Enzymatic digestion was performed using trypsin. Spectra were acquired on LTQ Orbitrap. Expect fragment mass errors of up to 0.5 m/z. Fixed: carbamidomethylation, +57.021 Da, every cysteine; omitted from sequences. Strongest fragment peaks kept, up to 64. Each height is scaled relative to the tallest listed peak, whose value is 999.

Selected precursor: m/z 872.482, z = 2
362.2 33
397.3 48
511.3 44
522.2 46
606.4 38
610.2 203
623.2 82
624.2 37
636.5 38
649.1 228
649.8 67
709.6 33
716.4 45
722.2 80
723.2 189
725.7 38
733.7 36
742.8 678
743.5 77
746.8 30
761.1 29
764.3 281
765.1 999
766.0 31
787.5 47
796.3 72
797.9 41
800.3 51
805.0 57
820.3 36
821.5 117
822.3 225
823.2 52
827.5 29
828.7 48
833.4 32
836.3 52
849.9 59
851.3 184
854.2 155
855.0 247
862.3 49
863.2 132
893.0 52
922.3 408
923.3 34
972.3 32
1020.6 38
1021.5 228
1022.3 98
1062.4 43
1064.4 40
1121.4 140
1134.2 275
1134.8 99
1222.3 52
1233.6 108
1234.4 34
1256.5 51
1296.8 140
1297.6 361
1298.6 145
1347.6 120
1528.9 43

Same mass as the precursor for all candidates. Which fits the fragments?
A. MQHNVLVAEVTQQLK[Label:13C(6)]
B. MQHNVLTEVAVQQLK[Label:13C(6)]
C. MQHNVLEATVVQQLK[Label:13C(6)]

Option: A; peptide: MQHNVLVAEVTQQLK[Label:13C(6)].

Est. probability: 99%
Fragment ions: 522.2 [y4], 623.2 [y5], 722.2 [y6], 851.3 [y7], 922.3 [y8], 1021.5 [y9], 1134.8 [y10], 1233.6 [y11], 1347.6 [y12], 742.8 [y13^2+], 610.2 [b5], 723.2 [b6], 822.3 [b7], 1121.4 [b10], 1222.3 [b11], 833.4 [y7-H2O], 863.2 [p-H2O^2+], 624.2 [y5 M+1], 823.2 [b7 M+1], 923.3 [y8 M+1], 1234.4 [y11 M+1]